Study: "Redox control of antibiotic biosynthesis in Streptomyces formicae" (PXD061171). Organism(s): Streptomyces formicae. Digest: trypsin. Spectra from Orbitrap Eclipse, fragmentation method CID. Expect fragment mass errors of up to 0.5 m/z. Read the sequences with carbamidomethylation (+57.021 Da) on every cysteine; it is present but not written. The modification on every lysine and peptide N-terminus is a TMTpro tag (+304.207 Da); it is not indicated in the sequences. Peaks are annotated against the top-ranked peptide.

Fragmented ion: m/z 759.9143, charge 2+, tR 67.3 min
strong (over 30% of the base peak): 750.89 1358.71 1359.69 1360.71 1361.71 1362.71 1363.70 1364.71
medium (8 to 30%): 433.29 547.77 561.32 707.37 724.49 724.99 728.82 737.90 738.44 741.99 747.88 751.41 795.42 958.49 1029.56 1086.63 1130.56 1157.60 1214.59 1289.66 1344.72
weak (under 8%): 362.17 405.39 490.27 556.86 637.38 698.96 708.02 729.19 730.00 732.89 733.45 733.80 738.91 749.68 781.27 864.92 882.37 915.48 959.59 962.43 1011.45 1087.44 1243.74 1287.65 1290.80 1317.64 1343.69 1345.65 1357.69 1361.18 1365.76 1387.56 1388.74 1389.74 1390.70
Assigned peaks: 637.38 is y5+; 738.44 is y6+ +T; 795.42 is y7+ +G; 958.49 is y8+ +Y; 1086.63 is y10+ +GA; 1157.60 is y11+ +A; 362.17 is b1+ +G; 433.29 is b2+ +A; 561.32 is b4+ +GA; 724.49 is b5+ +Y; 882.37 is b7+ +GT; 1130.56 is b9+ +FT; 1243.74 is b10+ +L; 1344.72 is b11+ +T; 707.37 is b5-NH3+; 405.39 is a2+; 1029.56 is y9+ or b8+; 750.89 is p-H2O++; 959.59 is y8+ isotope; 1087.44 is y10+ isotope; 1345.65 is b11+ isotope
Best candidate: GAGAYGTFTLTR - high
Chemical formula: C62[13C]7H108N16[15N]2O20
Calculated mass: 1517.8163 Da
Backbone bonds with an ion: 9 of 11
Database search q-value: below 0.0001
Organism: Streptomyces formicae
Order not fixed by the main ion series: G3-A4, F8-T9